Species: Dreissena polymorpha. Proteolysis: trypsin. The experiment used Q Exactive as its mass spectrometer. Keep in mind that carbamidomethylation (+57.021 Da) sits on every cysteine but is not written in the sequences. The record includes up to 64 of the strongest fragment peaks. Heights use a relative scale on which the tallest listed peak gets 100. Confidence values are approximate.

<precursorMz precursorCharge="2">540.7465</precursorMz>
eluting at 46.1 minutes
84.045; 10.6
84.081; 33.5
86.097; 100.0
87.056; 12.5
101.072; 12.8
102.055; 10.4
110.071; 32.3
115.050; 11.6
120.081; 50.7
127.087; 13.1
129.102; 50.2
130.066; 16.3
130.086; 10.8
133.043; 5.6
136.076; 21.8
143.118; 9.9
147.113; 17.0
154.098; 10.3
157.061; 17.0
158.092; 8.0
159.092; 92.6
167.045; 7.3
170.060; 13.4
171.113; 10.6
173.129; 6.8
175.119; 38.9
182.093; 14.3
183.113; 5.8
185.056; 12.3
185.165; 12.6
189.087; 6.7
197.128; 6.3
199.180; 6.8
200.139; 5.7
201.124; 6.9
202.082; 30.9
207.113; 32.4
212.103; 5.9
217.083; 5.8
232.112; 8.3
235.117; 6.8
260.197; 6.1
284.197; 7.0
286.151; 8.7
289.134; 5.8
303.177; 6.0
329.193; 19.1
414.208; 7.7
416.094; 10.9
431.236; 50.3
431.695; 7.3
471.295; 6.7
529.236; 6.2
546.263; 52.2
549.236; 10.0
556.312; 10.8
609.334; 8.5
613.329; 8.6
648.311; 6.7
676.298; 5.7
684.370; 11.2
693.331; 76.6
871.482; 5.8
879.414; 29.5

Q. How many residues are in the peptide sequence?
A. A total of 8 residues.

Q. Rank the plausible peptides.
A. SNWFDQQR
Assignment confidence: firm, 99%

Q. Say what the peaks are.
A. y1 175.119, y2 303.177, y3 431.236, y4 546.263, y5 693.331, y6 879.414, b2 202.082, y1-NH3 158.092, y2-NH3 286.151, y3-NH3 414.208, y4-NH3 529.236, y5-NH3 676.298, y6-NH3++ 431.695, b2-NH3 185.056, immonium Q-NH3 84.045, immonium N 87.056, immonium Q 101.072, immonium F 120.081, immonium W 159.092

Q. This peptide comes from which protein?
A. FAS1 domain-containing protein (DPMN_084567, A0A9D3YET0), residues 720 to 727; it is shared, with other genes numbering 1.

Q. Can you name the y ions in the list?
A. y1, y2, y3, y4, y5 and y6.